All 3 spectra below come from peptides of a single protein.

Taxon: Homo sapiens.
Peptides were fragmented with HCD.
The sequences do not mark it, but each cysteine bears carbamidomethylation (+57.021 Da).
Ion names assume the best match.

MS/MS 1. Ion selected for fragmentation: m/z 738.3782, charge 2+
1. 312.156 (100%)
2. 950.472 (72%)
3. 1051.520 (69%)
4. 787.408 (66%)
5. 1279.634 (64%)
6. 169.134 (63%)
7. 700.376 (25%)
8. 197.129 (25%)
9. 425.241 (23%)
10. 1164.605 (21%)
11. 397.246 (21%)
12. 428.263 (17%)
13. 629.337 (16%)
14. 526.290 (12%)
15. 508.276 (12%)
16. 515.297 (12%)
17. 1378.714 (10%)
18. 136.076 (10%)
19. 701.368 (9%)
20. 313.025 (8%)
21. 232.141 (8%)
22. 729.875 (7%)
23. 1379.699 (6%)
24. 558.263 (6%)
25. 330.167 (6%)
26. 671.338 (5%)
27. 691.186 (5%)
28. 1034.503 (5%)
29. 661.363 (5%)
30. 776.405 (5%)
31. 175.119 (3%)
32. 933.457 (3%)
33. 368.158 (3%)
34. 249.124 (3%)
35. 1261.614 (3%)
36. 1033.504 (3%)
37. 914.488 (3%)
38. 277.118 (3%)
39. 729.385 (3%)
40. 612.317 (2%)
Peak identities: y1 = 175.119, y2 = 232.141, y4 = 428.263, y5 = 515.297, y6 = 629.337, y7 = 700.376, y8 = 787.408, y9 = 950.472, y10 = 1051.520, y11 = 1164.605, y12 = 1279.634, b2 = 197.129, b3 = 312.156, b4 = 425.241, b5 = 526.290, y6-NH3 = 612.317, y10-H2O = 1033.504, y10-NH3 = 1034.503, y12-H2O = 1261.614, b5-H2O = 508.276, b6-H2O = 671.338, a2 = 169.134, a4 = 397.246, int N(deam)LT = 330.167, Y immonium = 136.076
Peptide candidates:
  PVN(deam)LTYSANSPVGR: very strong, 99%

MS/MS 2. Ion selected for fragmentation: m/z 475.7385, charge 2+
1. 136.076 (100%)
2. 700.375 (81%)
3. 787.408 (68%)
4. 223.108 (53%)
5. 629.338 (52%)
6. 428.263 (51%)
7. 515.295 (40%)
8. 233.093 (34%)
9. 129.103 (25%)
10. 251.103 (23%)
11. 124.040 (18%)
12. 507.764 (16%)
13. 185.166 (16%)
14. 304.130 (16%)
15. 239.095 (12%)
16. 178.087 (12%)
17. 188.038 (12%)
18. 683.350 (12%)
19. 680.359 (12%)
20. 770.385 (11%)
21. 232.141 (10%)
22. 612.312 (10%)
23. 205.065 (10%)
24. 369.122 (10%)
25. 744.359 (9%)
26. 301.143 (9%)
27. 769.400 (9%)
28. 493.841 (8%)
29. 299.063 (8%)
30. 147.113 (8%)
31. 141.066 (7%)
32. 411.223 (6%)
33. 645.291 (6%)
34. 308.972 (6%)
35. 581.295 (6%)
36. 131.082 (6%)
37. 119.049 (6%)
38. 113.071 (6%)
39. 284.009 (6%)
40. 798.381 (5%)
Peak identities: y2 = 232.141, y4 = 428.263, y5 = 515.295, y6 = 629.338, y7 = 700.375, y8 = 787.408, b2 = 251.103, y6-NH3 = 612.312, y7-NH3 = 683.350, y8-H2O = 769.400, y8-NH3 = 770.385, b2-H2O = 233.093, b3-H2O = 304.130, a2 = 223.108, Y immonium = 136.076
Peptide candidates:
  YSANSPVGR: very strong, 99%

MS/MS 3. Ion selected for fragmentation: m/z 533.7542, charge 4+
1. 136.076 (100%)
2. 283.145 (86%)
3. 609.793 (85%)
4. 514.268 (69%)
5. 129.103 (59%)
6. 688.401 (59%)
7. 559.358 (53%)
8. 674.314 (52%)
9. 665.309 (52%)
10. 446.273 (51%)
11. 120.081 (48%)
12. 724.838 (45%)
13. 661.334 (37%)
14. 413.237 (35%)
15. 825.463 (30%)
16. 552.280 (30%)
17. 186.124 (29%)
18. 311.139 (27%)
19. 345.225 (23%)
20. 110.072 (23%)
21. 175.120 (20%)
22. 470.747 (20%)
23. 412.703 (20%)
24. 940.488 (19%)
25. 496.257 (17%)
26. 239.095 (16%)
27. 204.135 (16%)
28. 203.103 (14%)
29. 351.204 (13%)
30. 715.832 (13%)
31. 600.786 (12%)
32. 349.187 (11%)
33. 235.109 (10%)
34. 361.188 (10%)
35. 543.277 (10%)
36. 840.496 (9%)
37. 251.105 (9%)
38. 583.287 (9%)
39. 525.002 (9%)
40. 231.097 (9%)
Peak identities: y1 = 175.120, y3 = 345.225, y4 = 446.273, y5 = 559.358, y6 = 688.401, y7 = 825.463, y7²⁺ = 413.237, y8 = 940.488, y8²⁺ = 470.747, y9²⁺ = 552.280, y10²⁺ = 609.793, y11²⁺ = 674.314, y12²⁺ = 724.838, b2 = 186.124, b3 = 349.187, b4 = 496.257, b5 = 583.287, y9-H2O²⁺ = 543.277, y10-H2O²⁺ = 600.786, y11-H2O²⁺ = 665.309, y12-H2O²⁺ = 715.832, b5-H2O²⁺ = 283.145, int TT = 203.103, int TE = 231.097, int FS = 235.109, int YF = 311.139, H immonium = 110.072, F immonium = 120.081, Y immonium = 136.076
Peptide candidates:
  GKYFSTTEDYDHEITGLR: very strong, 99%

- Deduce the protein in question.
  Pancreatic adenocarcinoma up-regulated factor (ZG16B, Q96DA0).

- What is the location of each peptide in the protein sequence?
  GKYFSTTEDYDHEITGLR (25-42), PVNLTYSANSPVGR (159-172), YSANSPVGR (164-172).

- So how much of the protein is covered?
  Coverage 19% (32/172 residues).